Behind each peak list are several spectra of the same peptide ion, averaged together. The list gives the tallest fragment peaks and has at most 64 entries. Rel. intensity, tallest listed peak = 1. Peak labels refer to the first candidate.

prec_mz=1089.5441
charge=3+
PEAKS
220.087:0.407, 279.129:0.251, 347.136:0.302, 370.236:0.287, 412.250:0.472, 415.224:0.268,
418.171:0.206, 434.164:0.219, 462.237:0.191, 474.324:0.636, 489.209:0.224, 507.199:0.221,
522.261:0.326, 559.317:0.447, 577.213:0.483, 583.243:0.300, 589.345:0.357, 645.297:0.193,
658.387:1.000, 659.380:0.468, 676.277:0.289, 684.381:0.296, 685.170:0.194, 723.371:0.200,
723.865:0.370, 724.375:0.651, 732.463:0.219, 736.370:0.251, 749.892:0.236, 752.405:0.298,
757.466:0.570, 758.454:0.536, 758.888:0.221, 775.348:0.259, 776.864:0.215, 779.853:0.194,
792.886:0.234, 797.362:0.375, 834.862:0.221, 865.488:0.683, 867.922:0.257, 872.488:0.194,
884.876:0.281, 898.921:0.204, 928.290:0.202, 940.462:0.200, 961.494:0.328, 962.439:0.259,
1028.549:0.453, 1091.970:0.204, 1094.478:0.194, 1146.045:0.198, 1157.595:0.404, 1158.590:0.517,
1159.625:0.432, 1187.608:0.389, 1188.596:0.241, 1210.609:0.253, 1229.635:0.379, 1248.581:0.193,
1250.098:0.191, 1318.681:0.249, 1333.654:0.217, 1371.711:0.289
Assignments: y4 (474.324); y5 +D (589.345); y6 +Y (752.405); y7 +L (865.488); y8 +Y (1028.549); y9 +E (1157.595); b5 (412.250); b6 +F (559.317); b7 +V (658.387); b8 +V (757.466); b9 +D (872.488); b13 (1333.654); y10-18 (1210.609); b7 M+1 (659.380); y9 M+1 (1158.590)
First choice: AAAVVFVVDAQDFLSSM[+15.9949]Q[+0.9840]AAAEYLYDILTK
Certainty: low
Alternatives: AAAVVFVVDAQ[+0.9840]DFLSSM[+15.9949]QAAAEYLYDILTK [low]
Positional isomers that this scan does not fully resolve.

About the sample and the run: In terms of species, the sample is from Zea mays. Peptide fragmentation: CID.